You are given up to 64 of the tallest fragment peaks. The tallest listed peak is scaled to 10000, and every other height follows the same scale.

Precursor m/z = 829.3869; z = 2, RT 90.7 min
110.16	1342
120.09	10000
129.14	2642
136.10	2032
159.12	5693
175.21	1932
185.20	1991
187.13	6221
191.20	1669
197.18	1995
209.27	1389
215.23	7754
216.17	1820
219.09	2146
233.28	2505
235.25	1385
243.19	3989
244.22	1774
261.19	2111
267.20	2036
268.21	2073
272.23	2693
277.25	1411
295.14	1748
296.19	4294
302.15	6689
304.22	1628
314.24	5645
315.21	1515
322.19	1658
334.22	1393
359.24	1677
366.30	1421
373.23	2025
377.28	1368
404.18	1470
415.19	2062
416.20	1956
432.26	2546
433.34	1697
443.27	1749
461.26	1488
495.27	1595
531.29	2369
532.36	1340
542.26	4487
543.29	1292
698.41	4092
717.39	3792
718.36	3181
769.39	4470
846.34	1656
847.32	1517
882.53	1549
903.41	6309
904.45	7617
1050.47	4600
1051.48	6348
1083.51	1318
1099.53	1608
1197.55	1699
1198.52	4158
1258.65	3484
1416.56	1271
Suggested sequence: EIAFFFGEGEVC[Carbamidomethyl]PR (prob. 0.99)
Modified residues: carbamidomethylation on C12
Cleavages seen: 11 of 13
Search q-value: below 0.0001
Order taken from the database: E1-I2, G9-E10
Peak identities:
- 120.09: Imm-F
- 175.21: y1
- 215.23: a2
- 243.19: b2
- 272.23: y2
- 296.19: b3-H2O
- 314.24: b3
- 415.19: y3-NH3
- 432.26: y3
- 443.27: b4-H2O
- 461.26: b4
- 531.29: y4
- 717.39: y6
- 846.34: y7
- 903.41: y8
- 1050.47: y9
- 1099.53: a10
- 1197.55: y10

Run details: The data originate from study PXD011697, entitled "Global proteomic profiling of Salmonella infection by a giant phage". Taxonomy: Salmonella phage SPN3US. Experimental condition: material: cells; medium: M9CA medium with glucose. enzyme=trypsin. The spectra were recorded on Orbitrap Fusion Lumos. Fragment tolerance: 0.5 m/z.